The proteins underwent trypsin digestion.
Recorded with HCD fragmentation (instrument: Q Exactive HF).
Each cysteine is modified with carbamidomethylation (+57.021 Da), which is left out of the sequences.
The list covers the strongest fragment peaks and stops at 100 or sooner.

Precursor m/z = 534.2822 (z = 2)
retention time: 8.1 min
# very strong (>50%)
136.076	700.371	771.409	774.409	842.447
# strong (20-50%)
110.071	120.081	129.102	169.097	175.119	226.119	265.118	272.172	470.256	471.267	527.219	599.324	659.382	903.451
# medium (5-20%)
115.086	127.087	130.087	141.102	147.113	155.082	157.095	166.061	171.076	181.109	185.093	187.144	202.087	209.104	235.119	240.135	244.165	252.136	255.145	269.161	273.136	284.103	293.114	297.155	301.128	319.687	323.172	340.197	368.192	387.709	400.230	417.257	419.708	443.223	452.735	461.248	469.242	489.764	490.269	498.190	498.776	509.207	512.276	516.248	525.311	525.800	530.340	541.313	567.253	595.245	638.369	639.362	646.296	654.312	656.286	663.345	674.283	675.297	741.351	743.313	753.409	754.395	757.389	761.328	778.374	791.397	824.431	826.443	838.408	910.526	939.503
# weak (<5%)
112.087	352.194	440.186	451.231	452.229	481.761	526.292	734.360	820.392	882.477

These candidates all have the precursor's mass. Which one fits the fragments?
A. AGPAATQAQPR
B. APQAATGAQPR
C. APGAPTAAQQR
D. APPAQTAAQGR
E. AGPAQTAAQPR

A, namely AGPAATQAQPR.

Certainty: 99%
Assignments: Imm-R-NH3 at 112.087, y1 at 175.119, b3 at 226.119, int PAA at 240.135, y2-NH3 at 255.145, a4 at 269.161, y2 at 272.172, b4 at 297.155, a5 at 340.197, b5 at 368.192, y3 at 400.230, b6-H2O at 451.231, y9-H2O²⁺ at 461.248, b6 at 469.242, y9²⁺ at 470.256, y4 at 471.267, y10-H2O²⁺ at 489.764, y5 at 599.324, y6 at 700.371, y7-H2O at 753.409, y7 at 771.409, y8-H2O at 824.431, y8 at 842.447, y9 at 939.503
Likely co-fragmented peptide: YEDEINKR [z=2] - b2 at 293.114, y3 at 417.257, y4 at 530.340, y5 at 659.382, y6 at 774.409, y7 at 903.451